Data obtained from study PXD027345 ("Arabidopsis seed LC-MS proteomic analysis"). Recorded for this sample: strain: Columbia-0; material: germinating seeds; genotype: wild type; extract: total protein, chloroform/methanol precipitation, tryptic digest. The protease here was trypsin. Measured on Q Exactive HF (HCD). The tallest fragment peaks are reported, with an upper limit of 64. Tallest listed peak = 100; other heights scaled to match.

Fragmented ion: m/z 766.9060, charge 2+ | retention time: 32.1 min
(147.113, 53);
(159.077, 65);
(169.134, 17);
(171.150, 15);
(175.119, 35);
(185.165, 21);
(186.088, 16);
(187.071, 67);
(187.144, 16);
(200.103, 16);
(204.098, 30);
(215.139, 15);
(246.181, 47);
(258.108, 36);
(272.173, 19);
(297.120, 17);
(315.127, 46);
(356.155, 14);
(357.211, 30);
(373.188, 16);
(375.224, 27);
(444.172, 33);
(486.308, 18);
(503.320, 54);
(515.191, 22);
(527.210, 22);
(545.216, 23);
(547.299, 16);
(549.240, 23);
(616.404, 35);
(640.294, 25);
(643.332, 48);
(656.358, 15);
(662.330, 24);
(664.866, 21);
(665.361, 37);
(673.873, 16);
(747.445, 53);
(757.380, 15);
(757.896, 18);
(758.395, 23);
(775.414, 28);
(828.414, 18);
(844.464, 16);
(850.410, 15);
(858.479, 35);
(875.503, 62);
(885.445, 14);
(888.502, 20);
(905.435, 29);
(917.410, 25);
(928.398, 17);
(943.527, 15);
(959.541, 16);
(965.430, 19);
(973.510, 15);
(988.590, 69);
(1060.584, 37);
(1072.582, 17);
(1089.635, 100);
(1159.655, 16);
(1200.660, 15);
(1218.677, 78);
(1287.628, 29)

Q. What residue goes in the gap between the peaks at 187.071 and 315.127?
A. They sit 128.056 apart, and that matches glutamine (Q) (residue mass 128.059).

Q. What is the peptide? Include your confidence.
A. DAQETLQMLKEVK [0.99]

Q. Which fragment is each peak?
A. 147.113 is y1 +K, 246.181 is y2 +V, 375.224 is y3 +E, 503.320 is y4 +K, 616.404 is y5 +L, 747.445 is y6 +M, 875.503 is y7 +Q, 988.590 is y8 +L, 1089.635 is y9 +T, 1218.677 is y10 +E, 673.873 is y11^2 +Q, 187.071 is b2 +DA, 315.127 is b3 +Q, 444.172 is b4 +E, 545.216 is b5 +T, 917.410 is b8 +LQM, 1287.628 is b11 +LKE, 357.211 is y3-H2O, 858.479 is y7-NH3, 1200.660 is y10-H2O, 664.866 is y11-H2O^2, 665.361 is y11-NH3^2, 297.120 is b3-H2O, 527.210 is b5-H2O, 640.294 is b6-H2O, 159.077 is a2, 757.896 is precursor-H2O^2, 758.395 is precursor-NH3^2, 187.144 is int(TL-CO), 200.103 is int(AQ), 215.139 is int(TL), 258.108 is int(QE), 373.188 is int(LQM)

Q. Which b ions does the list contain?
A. b2, b3, b4, b5, b8 and b11.

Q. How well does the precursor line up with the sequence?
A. Using the theoretical m/z of 766.9031, one obtains an error of +3.8 ppm.

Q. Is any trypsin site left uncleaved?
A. 1 found, after K10.

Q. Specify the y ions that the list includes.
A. y1, y2, y3, y4, y5, y6, y7, y8, y9, y10 and y11.